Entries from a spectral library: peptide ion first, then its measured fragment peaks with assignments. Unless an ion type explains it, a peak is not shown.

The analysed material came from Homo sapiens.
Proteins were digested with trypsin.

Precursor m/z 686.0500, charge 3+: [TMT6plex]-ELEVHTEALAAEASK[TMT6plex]
110.0717 999 imm H
230.1705 335 cleaved tag
376.2753 182 y1
463.3087 155 y2
469.7615 62 b6++
534.2782 61 b7++
534.3471 216 y3
569.7973 84 b8++
601.3416 373 b3
663.3823 88 y4
672.4131 56 a4
700.4127 462 b4
734.4231 230 y5
805.4622 164 y6
Confidence: secure